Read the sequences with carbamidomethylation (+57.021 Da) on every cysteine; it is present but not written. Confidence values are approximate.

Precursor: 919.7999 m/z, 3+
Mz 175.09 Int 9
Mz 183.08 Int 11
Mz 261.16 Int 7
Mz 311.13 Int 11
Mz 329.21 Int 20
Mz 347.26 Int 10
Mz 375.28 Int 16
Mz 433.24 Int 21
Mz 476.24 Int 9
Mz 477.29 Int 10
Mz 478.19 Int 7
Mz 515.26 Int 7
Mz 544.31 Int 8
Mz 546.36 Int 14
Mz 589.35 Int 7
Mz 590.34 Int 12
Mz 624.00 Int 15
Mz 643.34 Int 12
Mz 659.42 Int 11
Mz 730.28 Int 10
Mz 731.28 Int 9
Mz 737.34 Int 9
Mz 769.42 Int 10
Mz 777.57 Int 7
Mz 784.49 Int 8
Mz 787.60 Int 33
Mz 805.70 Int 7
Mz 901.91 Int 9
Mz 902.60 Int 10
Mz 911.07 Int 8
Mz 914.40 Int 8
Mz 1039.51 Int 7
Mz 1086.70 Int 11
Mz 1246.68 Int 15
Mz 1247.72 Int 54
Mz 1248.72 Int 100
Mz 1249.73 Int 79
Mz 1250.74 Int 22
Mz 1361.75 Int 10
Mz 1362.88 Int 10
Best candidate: ELFRQEVESAGAVGVVGDALSGAPQDR
Reliability: 90%
Next best: nothing close
Intensity explained: 19%
Bonds covered: 9 of 26
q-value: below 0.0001
Neutral mass: 2756.378 Da
Order taken from the database: E1-R4, Q5-V7, E8-G11, V13-G14, V15-D18, A19-L20, G22-D26
Ions assigned: 1246.68 (b11+); 624.00 (b11++); 546.36 (b4+); 643.34 (y6+); 1086.70 (y11+ or b22++); 659.42 (b12++); 902.60 (b7+); 730.28 (y7+); 737.34 (b14++); 175.09 (y1+); 914.40 (y9+)

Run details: Material from Toxoplasma gondii was analysed. Isolated conoid preparation run on 12% Bis-Tris SDS-PAGE, lanes cut into three sections and pooled, in-gel trypsin digestion; 2 h gradient on C18 CSH nanocolumn, Orbitrap Eclipse OT-IT-HCD. The protease here was trypsin. Data acquired on Orbitrap Eclipse. The fragment scans are low resolution (about ±0.5 m/z).